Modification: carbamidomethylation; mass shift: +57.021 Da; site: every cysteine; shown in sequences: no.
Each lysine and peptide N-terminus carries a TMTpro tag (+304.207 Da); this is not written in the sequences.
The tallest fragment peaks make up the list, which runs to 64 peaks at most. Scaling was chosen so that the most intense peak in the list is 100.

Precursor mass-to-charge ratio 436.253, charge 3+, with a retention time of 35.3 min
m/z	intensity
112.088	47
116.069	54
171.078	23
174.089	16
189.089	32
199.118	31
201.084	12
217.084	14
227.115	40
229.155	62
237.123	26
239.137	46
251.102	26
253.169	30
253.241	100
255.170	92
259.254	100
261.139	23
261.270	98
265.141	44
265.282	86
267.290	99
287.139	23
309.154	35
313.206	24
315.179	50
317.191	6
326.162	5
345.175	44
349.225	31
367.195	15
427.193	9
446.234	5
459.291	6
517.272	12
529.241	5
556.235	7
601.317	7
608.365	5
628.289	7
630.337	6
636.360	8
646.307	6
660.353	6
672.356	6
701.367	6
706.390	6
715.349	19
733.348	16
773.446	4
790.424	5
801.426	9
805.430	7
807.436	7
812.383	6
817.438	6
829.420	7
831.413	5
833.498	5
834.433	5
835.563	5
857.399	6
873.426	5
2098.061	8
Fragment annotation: 317.19 is y3, 446.23 is y4, 517.27 is y5, 646.31 is y6, 733.35 is y7, 773.45 is b4-NH3, 112.09 is imm. R-NH3
Proposed sequence: LRSEAEAAR - probable
PTMs: only the fixed ones | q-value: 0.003 | Protein match: Plectin (LOC113834516, A0A8C2MMF7) | Protein positions: 2224-2232 | Taxon: Cricetulus griseus | Neutral mass: 1305.737 Da

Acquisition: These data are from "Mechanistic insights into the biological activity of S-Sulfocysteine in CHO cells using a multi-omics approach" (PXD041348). The sample comes from Cricetulus griseus. Proteolysis was carried out with trypsin. The mass spectrometer was timsTOF Pro.